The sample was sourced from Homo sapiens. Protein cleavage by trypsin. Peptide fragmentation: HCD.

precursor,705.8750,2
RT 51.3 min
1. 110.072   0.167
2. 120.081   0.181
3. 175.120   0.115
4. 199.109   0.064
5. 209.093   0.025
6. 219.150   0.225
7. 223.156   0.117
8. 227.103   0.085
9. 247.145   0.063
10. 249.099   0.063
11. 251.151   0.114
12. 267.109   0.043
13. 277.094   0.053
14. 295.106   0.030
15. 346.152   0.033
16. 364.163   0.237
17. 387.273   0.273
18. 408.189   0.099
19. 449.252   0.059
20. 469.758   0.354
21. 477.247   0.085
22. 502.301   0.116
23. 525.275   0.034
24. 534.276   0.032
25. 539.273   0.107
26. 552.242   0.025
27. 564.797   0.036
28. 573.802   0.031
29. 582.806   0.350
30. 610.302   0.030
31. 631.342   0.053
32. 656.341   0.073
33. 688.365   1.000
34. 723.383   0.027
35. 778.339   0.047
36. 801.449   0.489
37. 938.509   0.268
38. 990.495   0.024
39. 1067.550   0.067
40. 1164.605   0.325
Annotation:
| m/z | ion |
|---|---|
| 110.072 | immonium H |
| 120.081 | immonium F |
| 175.120 | y1 |
| 199.109 | internal PE-CO |
| 209.093 | internal PE-H2O |
| 219.150 | a2 |
| 223.156 | internal HI-CO |
| 227.103 | internal PE |
| 247.145 | b2 |
| 249.099 | internal EH-H2O |
| 251.151 | internal HI |
| 267.109 | internal EH |
| 346.152 | internal PEH-H2O |
| 364.163 | internal PEH |
| 387.273 | y3 |
| 469.758 | y8^2+ |
| 477.247 | internal PEHI |
| 502.301 | y4 |
| 525.275 | y9-H2O^2+ |
| 534.276 | y9^2+ |
| 573.802 | y10-H2O^2+ |
| 582.806 | y10^2+ |
| 610.302 | b5 |
| 631.342 | y5 |
| 656.341 | y11^2+ |
| 688.365 | y6 |
| 723.383 | b6 |
| 801.449 | y7 |
| 938.509 | y8 |
| 1067.550 | y9 |
| 1164.605 | y10 |
Best candidate: VFPEHIGEDVLR, 99%
Elemental formula: C64H99N17O19
Monoisotopic mass: 1409.7303 Da
Error: +3.6 ppm
Protein's organism: Homo sapiens